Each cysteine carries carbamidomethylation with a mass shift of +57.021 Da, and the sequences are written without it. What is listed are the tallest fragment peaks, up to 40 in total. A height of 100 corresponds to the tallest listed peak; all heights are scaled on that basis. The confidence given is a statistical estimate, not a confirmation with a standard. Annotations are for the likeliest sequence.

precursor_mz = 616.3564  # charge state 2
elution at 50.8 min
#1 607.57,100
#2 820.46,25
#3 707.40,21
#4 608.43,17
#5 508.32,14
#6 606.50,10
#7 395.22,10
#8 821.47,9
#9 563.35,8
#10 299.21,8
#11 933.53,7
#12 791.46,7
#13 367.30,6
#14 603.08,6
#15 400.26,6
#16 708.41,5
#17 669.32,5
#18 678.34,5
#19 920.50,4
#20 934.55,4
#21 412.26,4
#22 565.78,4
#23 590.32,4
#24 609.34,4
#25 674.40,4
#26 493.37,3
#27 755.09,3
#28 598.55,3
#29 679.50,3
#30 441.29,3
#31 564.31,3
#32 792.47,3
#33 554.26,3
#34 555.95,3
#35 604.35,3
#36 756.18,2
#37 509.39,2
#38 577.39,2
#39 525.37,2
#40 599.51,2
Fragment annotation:
493.37 y5
707.40 y7 +VD
820.46 y8 +L
933.53 y9 +I
299.21 b3 +QGL
412.26 b4 +I
525.37 b5 +L
590.32 y6-H2O
395.22 b4-NH3
508.32 b5-NH3
606.50 b6-H2O
607.57 prec-H2O(2+)
509.39 b5-NH3 13C
708.41 y7 13C
821.47 y8 13C
934.55 y9 13C
Shortlist: {"QGLILVDTSSAK": 0.90}
Modifications: none; Elemental formula: C53H94N14O19; Order not fixed by the main ion series: Q1-L3, V6-D7, T8-K12

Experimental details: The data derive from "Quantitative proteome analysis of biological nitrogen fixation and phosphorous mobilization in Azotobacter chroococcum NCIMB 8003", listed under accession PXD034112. The sample: organism: Azotobacter chroococcum; strain: NCIMB 8003; material: cells. Digestion was done with trypsin. Peptides were fragmented with CID and the spectra were recorded on Orbitrap Fusion. Fragments were measured at unit resolution, so match them within 0.5 m/z.